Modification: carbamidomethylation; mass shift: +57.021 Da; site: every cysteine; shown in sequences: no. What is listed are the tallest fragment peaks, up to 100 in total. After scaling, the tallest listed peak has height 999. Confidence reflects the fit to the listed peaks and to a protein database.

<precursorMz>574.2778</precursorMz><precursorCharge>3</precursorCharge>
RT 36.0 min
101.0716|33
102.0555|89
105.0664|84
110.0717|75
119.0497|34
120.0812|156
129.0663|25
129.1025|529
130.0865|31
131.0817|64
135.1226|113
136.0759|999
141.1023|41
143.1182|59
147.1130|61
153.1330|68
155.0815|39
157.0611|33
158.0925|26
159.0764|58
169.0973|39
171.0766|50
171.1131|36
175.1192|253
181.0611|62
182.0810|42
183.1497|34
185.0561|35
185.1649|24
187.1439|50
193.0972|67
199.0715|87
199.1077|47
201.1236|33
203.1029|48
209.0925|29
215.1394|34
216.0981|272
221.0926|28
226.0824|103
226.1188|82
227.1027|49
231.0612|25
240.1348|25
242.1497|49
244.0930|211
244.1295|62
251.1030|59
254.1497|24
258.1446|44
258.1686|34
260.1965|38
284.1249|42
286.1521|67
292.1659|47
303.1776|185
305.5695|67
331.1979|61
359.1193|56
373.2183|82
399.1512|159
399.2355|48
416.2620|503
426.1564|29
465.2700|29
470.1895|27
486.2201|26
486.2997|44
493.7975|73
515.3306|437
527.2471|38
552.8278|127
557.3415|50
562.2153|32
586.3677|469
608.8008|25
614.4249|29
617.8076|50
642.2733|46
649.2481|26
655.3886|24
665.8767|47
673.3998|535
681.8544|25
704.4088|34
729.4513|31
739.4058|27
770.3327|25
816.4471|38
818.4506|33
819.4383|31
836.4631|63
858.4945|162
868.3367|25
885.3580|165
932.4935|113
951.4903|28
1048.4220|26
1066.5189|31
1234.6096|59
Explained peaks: 175.1192: y1 +R | 303.1776: y2 +Q | 416.2620: y3 +L | 515.3306: y4 +V | 258.1686: y4²⁺ | 586.3677: y5 +A | 673.3998: y6 +S | 836.4631: y7 +Y | 951.4903: y8 +D | 1066.5189: y9 +D | 1234.6096: y11 +PA | 617.8076: y11²⁺ | 681.8544: y12²⁺ +K | 244.0930: b2 +NE | 359.1193: b3 +D | 770.3327: b7 | 885.3580: b8 +D | 1048.4220: b9 +Y | 158.0925: y1-NH3 | 286.1521: y2-NH3 | 399.2355: y3-NH3 | 655.3886: y6-H2O | 818.4506: y7-H2O | 819.4383: y7-NH3 | 608.8008: y11-H2O²⁺ | 226.0824: b2-H2O | 470.1895: b4-NH3 | 284.1249: b5-NH3²⁺ | 868.3367: b8-NH3 | 216.0981: a2 | 131.0817: int. SA-CO | 141.1023: int. PA-CO | 143.1182: int. AV-CO | 159.0764: int. SA | 169.0973: int. PA | 171.1131: int. AV | 231.0612: int. DD | 240.1348: int. SAV-H2O | 242.1497: int. LQ | 244.1295: int. DK | 251.1030: int. YS | 258.1446: int. SAV | 399.1512: int. PADD | 562.2153: int. PADDY | 649.2481: int. PADDYS | 101.0716: Imm-Q | 102.0555: Imm-E | 136.0759: Imm-Y
Possible identities:
1. NEDKPADDYSAVLQR [99%]
Mods: none
Chemical formula: C72H113N21O28
Theoretical neutral mass: 1719.8064 Da
Matched intensity: 64%
Bond coverage: 12 of 14
Source protein: Sarcalumenin (Srl, Q7TQ48)
Protein positions: 44-58

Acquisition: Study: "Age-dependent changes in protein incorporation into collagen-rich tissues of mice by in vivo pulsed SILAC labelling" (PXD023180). Species sampled: Mus musculus. The enzyme used for digestion was trypsin. Fragmented using HCD.